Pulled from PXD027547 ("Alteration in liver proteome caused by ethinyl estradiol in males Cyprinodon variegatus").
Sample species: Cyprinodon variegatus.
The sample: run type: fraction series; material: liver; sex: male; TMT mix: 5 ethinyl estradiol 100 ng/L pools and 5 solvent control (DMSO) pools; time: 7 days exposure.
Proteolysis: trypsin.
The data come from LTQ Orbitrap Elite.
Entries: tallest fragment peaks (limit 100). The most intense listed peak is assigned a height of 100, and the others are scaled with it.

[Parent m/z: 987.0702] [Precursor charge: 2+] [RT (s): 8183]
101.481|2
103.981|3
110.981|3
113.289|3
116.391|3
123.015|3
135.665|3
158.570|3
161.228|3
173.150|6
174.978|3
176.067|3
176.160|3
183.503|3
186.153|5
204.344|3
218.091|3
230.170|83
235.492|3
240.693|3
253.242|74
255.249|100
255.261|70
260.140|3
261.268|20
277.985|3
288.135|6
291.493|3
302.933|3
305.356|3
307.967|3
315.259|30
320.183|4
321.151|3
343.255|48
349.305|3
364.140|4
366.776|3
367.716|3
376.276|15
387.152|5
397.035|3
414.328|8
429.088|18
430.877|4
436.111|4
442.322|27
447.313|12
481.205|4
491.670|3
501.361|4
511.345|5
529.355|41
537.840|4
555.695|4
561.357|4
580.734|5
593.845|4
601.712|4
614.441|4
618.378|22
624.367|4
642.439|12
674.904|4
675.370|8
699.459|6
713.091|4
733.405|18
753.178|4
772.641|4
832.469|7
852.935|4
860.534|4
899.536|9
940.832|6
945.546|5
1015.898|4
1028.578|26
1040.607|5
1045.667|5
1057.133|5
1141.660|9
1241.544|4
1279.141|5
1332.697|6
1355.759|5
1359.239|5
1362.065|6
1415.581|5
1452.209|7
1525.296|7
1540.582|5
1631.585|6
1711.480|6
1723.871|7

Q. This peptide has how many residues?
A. 15 amino acid residues.

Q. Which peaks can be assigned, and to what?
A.
* 376.276 = y1 +K[TMT6plex]
* 447.313 = y2 +A
* 561.357 = y3 +N
* 618.378 = y4 +G
* 733.405 = y5 +D
* 832.469 = y6 +V
* 945.546 = y7 +I
* 343.255 = b1 +[TMT6plex]-L
* 442.322 = b2 +V
* 529.355 = b3 +S
* 642.439 = b4 +I
* 699.459 = b5 +G
* 899.536 = b7 +AE
* 1028.578 = b8 +E
* 1141.660 = b9 +I
* 1355.759 = b11 +VD
* 511.345 = b3-H2O
* 315.259 = a1
* 414.328 = a2
* 501.361 = a3
* 614.441 = a4
* 387.152 = internal GAEE
* 230.170 = tag ion

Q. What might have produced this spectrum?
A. [TMT6plex]-LVSIGAEEIVDGNAK[TMT6plex], 0.99

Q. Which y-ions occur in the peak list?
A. y1, y2, y3, y4, y5, y6 and y7.